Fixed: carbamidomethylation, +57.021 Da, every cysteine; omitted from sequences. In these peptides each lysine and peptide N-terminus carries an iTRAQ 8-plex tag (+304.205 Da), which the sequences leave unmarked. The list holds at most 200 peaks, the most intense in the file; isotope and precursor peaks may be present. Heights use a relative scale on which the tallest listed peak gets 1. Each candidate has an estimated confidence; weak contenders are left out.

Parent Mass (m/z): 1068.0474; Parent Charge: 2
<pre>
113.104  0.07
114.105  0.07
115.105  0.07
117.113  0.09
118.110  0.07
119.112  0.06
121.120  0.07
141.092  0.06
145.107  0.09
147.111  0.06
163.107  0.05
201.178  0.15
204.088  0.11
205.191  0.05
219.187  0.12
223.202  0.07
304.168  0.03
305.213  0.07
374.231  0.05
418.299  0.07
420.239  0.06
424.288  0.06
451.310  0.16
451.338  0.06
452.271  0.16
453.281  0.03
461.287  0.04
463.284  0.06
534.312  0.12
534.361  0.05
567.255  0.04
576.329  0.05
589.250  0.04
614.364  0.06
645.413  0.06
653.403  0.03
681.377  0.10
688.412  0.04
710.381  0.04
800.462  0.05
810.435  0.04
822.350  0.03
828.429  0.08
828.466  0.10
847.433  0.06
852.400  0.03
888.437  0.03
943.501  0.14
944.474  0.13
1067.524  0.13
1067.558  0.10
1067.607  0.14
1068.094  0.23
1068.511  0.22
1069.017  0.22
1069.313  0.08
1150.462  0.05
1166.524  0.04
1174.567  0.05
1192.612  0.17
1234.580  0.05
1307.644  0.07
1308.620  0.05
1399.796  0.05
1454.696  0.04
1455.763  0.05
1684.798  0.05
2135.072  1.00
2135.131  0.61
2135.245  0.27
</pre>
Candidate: GTAFFN[Deamidated]ETYGQYK (98%)
Theoretical neutral mass: 2134.0832 Da | Precursor error: -1.4 ppm | Intensity explained: 23% | From protein: NADP-dependent oxidoreductase domain-containing protein (Ahy_B02g060783, A0A445AJH5) | Protein positions: 320-332 | Organism: Arachis hypogaea | Neutral mass: 2134.080 Da
Ion assignments:
* 113.104 = reporter
* 114.105 = reporter
* 115.105 = reporter
* 117.113 = reporter
* 118.110 = reporter
* 119.112 = reporter
* 121.120 = reporter
* 305.213 = intact tag
* 451.310 = y1
* 463.284 = b2
* 534.312 = b3
* 681.377 = b4
* 800.462 = a5
* 810.435 = b5-H2O
* 828.466 = b5
* 943.501 = b6
* 1192.612 = y7
* 1307.644 = y8
* 1454.696 = y9
* 1684.798 = b12

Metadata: Sample: Arachis hypogaea. Sample details: run type: fraction series; material: shell; extract: high-pH reversed-phase peptide fraction; itraq channels: mixed treatment conditions. Digest: trypsin. The instrument used was TripleTOF 5600.